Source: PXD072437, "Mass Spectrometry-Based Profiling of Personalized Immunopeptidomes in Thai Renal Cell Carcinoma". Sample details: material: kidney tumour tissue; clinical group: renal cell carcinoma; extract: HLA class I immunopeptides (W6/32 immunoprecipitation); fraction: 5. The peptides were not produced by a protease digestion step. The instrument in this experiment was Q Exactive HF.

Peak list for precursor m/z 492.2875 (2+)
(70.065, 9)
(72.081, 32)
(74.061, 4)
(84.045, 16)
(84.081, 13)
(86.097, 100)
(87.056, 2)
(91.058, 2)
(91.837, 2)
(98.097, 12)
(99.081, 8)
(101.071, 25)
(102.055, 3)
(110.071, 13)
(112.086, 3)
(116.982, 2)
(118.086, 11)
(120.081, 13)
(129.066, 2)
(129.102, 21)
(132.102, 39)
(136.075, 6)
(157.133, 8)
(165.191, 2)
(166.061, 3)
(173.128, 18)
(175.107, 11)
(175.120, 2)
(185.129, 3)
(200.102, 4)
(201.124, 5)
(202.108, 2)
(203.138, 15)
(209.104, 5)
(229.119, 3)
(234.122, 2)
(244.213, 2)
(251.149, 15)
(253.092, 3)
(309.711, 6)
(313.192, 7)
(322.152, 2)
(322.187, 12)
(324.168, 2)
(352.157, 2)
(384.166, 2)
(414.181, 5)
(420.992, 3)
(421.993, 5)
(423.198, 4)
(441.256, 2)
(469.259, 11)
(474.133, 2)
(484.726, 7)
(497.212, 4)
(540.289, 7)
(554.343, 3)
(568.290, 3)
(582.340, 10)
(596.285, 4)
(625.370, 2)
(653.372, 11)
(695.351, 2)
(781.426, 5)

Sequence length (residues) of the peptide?
9 residues long.

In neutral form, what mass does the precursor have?
The value is 982.560 Da, the product of (m/z − 1.00728) and 2.

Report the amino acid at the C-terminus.
Leucine or isoleucine (L/I).

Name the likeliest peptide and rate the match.
LHAFIAQAL, probability 99%

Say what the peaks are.
86.097 [immonium L/I], 132.102 [y_1], 101.071 [immonium Q], 84.045 [immonium Q-NH3], 203.138 [y_2], 251.149 [b_2], 120.081 [immonium F], 110.071 [immonium H], 322.187 [b_3], 653.372 [b_6], 469.259 [b_4], 582.340 [b_5], 209.104 [internal HA], 781.426 [b_7], 200.102 [internal AQ], 185.129 [y_2-H2O], 554.343 [a_5]

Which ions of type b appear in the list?
b2, b3, b4, b5, b6 and b7.

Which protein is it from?
Constitutive coactivator of peroxisome proliferator-activated receptor gamma (FAM120B, Q96EK7), residues 739 to 747.

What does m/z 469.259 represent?
The ion b_4 accounts for m/z 469.259: the first 4 residues (LHAF), charge 1+.

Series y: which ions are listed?
y1 and y2.